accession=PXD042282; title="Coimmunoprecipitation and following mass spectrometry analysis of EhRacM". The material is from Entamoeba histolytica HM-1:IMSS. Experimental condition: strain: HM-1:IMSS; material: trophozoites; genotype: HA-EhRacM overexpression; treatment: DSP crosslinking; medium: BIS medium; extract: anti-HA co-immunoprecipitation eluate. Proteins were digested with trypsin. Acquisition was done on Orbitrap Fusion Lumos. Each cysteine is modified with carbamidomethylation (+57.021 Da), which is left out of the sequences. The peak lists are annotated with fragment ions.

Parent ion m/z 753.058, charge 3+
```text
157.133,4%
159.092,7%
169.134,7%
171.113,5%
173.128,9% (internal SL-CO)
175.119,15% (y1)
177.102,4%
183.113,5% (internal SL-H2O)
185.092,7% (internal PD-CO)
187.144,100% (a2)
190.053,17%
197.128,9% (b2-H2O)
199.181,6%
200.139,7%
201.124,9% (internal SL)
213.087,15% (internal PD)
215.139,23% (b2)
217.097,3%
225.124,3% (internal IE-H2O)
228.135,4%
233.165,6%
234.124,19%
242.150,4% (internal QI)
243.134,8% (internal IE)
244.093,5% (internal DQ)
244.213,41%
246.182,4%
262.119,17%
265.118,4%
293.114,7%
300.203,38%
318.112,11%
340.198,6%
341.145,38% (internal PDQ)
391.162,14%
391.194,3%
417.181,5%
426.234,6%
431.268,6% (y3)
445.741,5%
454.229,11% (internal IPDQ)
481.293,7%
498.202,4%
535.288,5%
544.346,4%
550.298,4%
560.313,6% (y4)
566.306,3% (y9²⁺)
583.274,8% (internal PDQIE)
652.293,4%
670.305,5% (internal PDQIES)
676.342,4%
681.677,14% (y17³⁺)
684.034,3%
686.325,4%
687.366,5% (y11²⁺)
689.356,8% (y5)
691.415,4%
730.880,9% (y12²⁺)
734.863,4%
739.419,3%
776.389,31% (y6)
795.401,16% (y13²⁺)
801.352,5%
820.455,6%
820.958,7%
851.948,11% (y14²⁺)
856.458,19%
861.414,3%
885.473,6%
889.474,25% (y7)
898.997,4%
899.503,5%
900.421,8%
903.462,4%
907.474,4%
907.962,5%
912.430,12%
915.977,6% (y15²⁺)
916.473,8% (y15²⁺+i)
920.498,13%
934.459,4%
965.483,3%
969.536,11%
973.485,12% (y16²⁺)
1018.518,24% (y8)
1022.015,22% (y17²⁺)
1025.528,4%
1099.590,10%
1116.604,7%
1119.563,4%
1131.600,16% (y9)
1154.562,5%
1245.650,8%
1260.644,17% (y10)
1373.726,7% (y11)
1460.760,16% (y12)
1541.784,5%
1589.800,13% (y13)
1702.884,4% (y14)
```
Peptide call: TIPDQIESLELELSEEQKR - 99%
Chemical formula: C96H161N25O37
Monoisotopic mass: 2256.1485 Da
Intensity explained: 54%
Backbone bonds with an ion: 16 of 18
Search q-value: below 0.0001
Protein match: Uncharacterized protein (EHI_023320, C4LUP3)
Residues: 600-618